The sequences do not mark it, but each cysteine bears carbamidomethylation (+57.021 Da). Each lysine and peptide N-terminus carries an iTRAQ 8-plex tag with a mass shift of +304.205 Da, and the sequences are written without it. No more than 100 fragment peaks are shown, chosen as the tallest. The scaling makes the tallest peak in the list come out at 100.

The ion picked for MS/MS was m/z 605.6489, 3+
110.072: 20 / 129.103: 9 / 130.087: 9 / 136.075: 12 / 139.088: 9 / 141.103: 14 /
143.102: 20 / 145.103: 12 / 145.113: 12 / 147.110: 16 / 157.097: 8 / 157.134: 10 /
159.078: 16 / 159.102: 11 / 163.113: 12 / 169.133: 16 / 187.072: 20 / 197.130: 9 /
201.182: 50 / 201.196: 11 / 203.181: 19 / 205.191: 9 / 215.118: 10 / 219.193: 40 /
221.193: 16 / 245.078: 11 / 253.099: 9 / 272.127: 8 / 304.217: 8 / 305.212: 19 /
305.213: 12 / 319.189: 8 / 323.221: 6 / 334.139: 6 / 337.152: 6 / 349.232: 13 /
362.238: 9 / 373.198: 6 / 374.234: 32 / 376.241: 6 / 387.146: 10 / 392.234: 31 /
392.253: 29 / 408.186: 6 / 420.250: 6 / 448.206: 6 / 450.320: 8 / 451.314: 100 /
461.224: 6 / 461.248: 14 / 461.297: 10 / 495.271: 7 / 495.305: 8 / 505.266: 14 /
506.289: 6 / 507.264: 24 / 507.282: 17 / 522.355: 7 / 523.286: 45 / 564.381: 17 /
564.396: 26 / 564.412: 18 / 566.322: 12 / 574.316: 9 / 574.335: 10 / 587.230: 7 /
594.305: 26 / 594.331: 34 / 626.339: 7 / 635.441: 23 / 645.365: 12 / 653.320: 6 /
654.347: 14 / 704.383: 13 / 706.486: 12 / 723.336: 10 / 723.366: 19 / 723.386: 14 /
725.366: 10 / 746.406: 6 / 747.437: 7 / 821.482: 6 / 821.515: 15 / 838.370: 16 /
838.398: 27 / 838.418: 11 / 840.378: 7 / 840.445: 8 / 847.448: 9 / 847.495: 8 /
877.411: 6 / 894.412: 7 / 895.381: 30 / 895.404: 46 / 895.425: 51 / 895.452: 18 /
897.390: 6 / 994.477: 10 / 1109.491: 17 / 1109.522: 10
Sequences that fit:
#1 SMAEDGVDAAIK - 0.99
Mass error: -25.1 ppm | Intensity explained: 27% | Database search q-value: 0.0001 | Measured neutral mass: 1813.925 Da | Residues whose order the peaks leave open: S1-M2
Assigned peaks: 305.213 cleaved tag; 451.314 y1; 505.266 b2-H2O; 523.286 b2; 564.396 y2; 566.322 a3; 594.331 b3; 635.441 y3; 706.486 y4; 723.366 b4; 821.515 y5; 838.398 b5; 877.411 b6-H2O; 895.404 b6; 994.477 b7; 1109.522 b8

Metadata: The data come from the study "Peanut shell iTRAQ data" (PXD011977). The origin of the sample is Arachis hypogaea. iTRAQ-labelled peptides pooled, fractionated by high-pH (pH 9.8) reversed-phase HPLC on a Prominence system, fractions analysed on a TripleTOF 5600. Protein cleavage by trypsin. The spectra were recorded on TripleTOF 5600.